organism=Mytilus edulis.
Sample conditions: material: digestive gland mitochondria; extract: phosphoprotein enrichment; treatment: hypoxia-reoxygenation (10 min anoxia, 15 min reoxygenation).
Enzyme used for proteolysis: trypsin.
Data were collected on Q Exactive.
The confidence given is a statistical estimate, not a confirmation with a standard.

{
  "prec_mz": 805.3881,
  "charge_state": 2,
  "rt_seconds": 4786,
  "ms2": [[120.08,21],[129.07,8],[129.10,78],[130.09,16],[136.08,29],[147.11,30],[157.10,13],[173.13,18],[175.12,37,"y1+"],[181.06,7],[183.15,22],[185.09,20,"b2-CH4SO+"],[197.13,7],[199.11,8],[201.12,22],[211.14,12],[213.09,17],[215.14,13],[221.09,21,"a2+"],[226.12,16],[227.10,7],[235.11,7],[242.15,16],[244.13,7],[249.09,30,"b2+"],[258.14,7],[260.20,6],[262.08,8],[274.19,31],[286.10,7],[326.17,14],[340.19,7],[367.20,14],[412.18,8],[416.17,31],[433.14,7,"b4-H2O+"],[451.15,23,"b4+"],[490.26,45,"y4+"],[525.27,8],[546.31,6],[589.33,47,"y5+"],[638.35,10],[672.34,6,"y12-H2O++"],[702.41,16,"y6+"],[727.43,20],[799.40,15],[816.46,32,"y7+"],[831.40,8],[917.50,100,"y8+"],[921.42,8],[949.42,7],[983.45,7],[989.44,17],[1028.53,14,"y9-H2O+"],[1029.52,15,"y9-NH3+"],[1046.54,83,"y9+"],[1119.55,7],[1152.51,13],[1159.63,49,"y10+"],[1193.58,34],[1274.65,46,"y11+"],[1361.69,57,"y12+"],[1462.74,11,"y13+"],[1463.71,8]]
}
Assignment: M(+15.99)TSDLETNIVSVER
Assignment confidence: confident, 99%
Mass error: -3.0 ppm; Matched intensity: 49%; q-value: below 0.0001; Residues the ladder does not order: S11-E13